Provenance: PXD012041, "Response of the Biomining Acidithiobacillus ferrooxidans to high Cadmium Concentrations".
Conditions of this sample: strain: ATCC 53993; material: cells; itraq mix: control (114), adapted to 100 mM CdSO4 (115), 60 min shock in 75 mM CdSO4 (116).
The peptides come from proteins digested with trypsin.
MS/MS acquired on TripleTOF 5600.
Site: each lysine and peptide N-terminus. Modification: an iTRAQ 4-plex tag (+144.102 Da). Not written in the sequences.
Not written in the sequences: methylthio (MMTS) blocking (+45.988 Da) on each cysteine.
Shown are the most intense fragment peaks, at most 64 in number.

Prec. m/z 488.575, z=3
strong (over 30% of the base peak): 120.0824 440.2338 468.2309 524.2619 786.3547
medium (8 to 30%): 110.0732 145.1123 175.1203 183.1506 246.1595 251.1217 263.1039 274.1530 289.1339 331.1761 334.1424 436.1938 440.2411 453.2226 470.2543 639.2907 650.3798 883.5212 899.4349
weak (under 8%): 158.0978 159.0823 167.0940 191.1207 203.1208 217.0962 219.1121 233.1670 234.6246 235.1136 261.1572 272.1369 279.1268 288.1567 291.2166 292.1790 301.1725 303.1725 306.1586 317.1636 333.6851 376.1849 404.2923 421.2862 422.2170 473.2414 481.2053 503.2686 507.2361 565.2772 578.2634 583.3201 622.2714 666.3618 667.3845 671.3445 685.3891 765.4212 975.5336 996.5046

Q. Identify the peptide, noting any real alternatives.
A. {"EGHPLFDAFMR": "99%"}

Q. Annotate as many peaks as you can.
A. 110.0732 [Imm-H], 120.0824 [Imm-F], 175.1203 [y1+], 219.1121 [AF internal], 246.1595 [a1+], 261.1572 [LF internal], 263.1039 [FD internal], 274.1530 [b1+], 289.1339 [y2-NH3+], 303.1725 [a2+], 306.1586 [y2+], 331.1761 [b2+], 376.1849 [LFD internal], 436.1938 [y3-NH3+], 440.2338 [a3+], 453.2226 [y3+], 468.2309 [b3+], 473.2414 [PLFD internal], 481.2053 [FDAF internal], 507.2361 [y4-NH3+], 524.2619 [y4+], 565.2772 [b4+], 622.2714 [y5-NH3+], 639.2907 [y5+], 786.3547 [y6+], 899.4349 [y7+], 996.5046 [y8+]

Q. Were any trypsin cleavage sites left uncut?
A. There are none.

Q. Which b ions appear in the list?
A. b1, b2, b3 and b4.